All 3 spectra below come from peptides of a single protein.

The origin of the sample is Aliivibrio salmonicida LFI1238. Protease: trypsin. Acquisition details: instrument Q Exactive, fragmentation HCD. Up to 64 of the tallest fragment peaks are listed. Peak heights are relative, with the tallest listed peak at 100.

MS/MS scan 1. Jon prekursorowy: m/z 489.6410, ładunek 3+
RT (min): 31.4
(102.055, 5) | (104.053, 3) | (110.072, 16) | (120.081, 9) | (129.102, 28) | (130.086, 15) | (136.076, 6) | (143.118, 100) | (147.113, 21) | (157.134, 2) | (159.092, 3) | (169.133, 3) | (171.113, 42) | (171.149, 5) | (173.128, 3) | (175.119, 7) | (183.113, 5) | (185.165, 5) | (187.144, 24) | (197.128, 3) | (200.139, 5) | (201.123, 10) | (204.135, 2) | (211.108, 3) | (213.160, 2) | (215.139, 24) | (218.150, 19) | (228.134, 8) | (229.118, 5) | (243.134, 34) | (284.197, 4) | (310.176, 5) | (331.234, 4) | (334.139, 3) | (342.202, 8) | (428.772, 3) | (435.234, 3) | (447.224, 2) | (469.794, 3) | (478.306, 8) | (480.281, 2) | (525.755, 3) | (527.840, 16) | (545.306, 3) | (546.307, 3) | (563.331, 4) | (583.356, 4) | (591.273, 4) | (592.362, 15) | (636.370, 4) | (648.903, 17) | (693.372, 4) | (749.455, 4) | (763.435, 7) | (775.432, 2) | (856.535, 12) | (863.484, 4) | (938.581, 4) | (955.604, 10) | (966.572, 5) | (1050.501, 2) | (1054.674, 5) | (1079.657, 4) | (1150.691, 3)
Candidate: AVLEVVGVRNVLAK 99%
Identified fragments: {"143.12": "a2", "171.11": "b2", "243.13": "internal-LE", "129.10": "y1-H2O", "215.14": "internal-LE-CO", "147.11": "y1", "218.15": "y2", "648.90": "y12²⁺", "527.84": "y10²⁺", "592.36": "y11²⁺", "130.09": "y1-NH3", "856.54": "y8", "955.60": "y9", "201.12": "y2-NH3", "342.20": "internal-VLE", "478.31": "y9²⁺", "200.14": "y2-H2O", "185.17": "internal-VL-CO", "1054.67": "y10", "229.12": "internal-EV", "102.06": "imm(E)", "749.46": "b8-H2O", "331.23": "y3", "583.36": "y11-H2O²⁺", "938.58": "y9-NH3", "284.20": "b3", "211.11": "internal-EV-H2O", "469.79": "y9-NH3²⁺", "428.77": "y8²⁺", "213.16": "internal-VL"}

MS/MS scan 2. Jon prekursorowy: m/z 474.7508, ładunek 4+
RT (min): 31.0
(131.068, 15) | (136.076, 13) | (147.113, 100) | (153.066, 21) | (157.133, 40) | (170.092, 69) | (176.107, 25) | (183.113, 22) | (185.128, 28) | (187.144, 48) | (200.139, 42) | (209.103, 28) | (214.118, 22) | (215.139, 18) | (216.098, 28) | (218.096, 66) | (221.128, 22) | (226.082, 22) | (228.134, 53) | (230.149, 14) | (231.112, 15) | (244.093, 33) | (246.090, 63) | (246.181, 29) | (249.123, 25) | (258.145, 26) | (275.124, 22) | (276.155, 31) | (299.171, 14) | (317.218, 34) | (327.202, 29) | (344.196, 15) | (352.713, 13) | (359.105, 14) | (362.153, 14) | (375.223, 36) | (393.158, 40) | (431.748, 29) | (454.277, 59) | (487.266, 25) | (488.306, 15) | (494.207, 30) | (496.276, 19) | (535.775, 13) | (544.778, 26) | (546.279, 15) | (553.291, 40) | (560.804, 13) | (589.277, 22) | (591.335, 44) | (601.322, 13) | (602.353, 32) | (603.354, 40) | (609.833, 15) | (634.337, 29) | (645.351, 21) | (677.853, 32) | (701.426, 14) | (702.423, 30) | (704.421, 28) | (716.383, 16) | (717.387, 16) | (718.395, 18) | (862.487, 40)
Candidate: NMFTIALNEGTLHHAVK 99%
Identified fragments: {"147.11": "y1", "218.10": "a2", "246.09": "b2", "454.28": "y4", "228.13": "internal-LN", "187.14": "internal-TI-CO", "591.34": "y5", "200.14": "internal-LN-CO", "393.16": "b3", "862.49": "y8", "157.13": "internal-IA-CO", "553.29": "y10²⁺", "317.22": "y3", "244.09": "internal-NE", "494.21": "b4", "431.75": "y8²⁺", "246.18": "y2", "704.42": "y6", "209.10": "internal-HA", "185.13": "internal-IA", "216.10": "internal-NE-CO", "544.78": "y10-NH3²⁺", "249.12": "internal-FT", "487.27": "y9-H2O²⁺", "275.12": "internal-HH", "221.13": "internal-FT-CO", "589.28": "b5-H2O", "226.08": "internal-NE-H2O", "645.35": "y12²⁺", "215.14": "internal-TI", "609.83": "y11²⁺", "231.11": "internal-FT-H2O", "299.17": "internal-ALN", "352.71": "y6²⁺", "601.32": "y11-NH3²⁺"}
Likely co-fragmented peptide: TKSWTLVNIVEK (3+, m/z 473.27): b2 230.15, y2 276.16, y3 375.22, y4 488.31, y5 602.35, b6 717.39

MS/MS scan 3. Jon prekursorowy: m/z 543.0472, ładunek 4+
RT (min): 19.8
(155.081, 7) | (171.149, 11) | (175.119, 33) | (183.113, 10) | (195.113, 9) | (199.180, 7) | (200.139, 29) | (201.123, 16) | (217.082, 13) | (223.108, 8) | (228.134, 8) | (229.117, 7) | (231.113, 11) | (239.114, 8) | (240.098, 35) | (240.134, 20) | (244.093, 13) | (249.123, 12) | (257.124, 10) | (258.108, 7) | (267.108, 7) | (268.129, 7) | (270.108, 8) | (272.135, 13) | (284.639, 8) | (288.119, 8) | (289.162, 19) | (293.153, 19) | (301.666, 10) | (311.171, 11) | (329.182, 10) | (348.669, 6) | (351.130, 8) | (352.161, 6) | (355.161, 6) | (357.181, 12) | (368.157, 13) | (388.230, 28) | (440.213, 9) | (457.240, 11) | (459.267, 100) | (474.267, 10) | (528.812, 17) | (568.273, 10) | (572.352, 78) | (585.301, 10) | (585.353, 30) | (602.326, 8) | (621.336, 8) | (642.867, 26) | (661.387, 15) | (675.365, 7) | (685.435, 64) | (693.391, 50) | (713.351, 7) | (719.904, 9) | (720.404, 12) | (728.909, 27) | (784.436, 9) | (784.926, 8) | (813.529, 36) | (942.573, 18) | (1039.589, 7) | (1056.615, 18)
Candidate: AKEQQQATDLNEKLIAVNR 99%
Identified fragments: {"459.27": "y4", "572.35": "y5", "685.44": "y6", "693.39": "y12²⁺", "813.53": "y7", "240.10": "internal-EQ-H2O", "175.12": "y1", "585.35": "y10²⁺", "200.14": "b2", "388.23": "y3", "728.91": "y13²⁺", "642.87": "y11²⁺", "289.16": "y2", "293.15": "b5²⁺", "942.57": "y8", "1056.62": "y9", "528.81": "y9²⁺", "201.12": "internal-DL-CO", "272.14": "y2-NH3", "217.08": "internal-TD", "244.09": "internal-NE", "720.40": "y13-H2O²⁺ M+1", "357.18": "b6²⁺", "457.24": "b4", "311.17": "b3-H2O", "585.30": "b5", "329.18": "b3", "257.12": "internal-QQ", "568.27": "b5-NH3", "183.11": "b2-NH3", "440.21": "b4-NH3", "719.90": "y13-H2O²⁺", "228.13": "internal-LN", "288.12": "internal-ATD", "284.64": "b5-NH3²⁺", "270.11": "internal-ATD-H2O", "229.12": "internal-DL", "258.11": "internal-EQ", "713.35": "b6", "1039.59": "y9-NH3", "348.67": "b6-NH3²⁺"}

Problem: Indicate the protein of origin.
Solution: Small ribosomal subunit protein uS5 (rpsE, B6EPU2).

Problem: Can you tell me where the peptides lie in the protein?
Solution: AKEQQQATDLNEKLIAVNR (2-20), NMFTIALNEGTLHHAVK (70-86), AVLEVVGVRNVLAK (113-126).

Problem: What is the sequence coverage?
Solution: 30% (50 of 166 residues).